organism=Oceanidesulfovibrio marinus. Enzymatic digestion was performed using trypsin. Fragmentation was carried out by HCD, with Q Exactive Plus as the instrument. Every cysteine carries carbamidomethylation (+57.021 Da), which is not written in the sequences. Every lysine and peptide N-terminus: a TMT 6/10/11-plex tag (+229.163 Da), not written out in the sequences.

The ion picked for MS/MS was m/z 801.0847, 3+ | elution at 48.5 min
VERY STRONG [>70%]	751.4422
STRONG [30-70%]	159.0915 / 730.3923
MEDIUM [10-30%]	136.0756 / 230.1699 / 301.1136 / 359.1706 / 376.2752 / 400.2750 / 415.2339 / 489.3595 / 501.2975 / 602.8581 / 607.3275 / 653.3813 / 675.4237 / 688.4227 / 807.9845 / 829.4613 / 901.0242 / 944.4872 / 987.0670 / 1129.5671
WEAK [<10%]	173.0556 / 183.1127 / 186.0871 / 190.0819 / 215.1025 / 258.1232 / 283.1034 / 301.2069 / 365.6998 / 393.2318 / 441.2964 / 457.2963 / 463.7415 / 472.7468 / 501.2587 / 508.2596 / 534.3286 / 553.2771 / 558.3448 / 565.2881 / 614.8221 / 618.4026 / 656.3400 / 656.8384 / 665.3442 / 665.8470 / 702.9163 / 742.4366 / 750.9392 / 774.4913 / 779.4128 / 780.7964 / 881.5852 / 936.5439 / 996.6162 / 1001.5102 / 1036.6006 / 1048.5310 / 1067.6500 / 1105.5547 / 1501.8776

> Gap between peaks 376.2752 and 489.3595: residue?
The gap is 113.0843, which matches leucine or isoleucine (L/I), residue mass 113.0841.

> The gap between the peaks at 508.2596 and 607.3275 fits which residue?
Peak-to-peak difference 99.0679; matches valine (V), residue mass 99.0684.

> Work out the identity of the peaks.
{"376.2752": "y1 +K", "489.3595": "y2 +I", "618.4026": "y3 +E", "675.4237": "y4 +G", "774.4913": "y5 +V", "508.2596": "b2 +DY", "607.3275": "b3 +V", "1048.5310": "b7", "1105.5547": "b8 +G", "136.0756": "immonium Y", "159.0915": "immonium W", "230.1699": "cleaved tag"}

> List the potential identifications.
DYVPSWAGYETEVGEIK
How sure: 0.99

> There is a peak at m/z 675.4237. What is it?
The ion y4 accounts for m/z 675.4237: the last 4 residues (GEIK), charge 1+.

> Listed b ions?
b2, b3, b7 and b8.